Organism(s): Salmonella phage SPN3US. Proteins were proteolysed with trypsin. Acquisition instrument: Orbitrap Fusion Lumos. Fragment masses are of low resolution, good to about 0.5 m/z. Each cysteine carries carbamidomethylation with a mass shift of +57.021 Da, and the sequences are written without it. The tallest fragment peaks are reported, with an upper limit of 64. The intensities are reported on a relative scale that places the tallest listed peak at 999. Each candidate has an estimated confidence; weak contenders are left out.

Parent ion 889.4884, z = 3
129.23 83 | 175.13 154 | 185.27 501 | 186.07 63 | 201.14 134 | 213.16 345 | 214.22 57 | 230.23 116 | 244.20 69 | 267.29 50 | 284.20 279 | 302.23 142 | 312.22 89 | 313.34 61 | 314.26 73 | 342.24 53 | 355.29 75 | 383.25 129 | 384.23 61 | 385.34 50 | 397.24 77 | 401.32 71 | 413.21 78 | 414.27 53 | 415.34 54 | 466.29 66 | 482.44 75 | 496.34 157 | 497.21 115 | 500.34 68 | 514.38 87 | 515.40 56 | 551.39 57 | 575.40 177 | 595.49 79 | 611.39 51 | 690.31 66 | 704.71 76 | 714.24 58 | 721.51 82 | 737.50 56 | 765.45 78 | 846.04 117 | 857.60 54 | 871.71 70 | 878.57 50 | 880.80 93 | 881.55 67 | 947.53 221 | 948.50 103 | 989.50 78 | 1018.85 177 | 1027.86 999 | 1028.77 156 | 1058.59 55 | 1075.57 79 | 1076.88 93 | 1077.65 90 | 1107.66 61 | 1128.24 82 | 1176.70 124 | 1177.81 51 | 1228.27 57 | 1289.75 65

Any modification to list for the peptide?
No modifications to list.

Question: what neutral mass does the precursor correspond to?
2665.443 Da; that is (m/z − 1.00728) times 3.

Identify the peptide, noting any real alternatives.
VIAETVPSQTTLHLTQPEAVTFKR - firm, 99%

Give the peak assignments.
y1	175.13
a2	185.27
b2	213.16
b3	284.20
b4	413.21
b5-H2O	496.34
b5	514.38
y4	551.39
y6	721.51
y15²⁺	871.71
y8	947.53
y8 iso1	948.50
y18²⁺	1027.86
y9	1075.57
y19²⁺	1076.88
y10	1176.70
y10 iso1	1177.81
y11	1289.75

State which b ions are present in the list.
b2, b3, b4 and b5.

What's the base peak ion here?
Assignment for m/z 1027.86: y18²⁺, i.e. the last 18 residues (PSQTTLHLTQPEAVTFKR), charge 2+.

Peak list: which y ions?
y1, y4, y6, y8, y9, y10, y11, y15, y18 and y19.

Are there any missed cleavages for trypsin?
1 missed, following K23.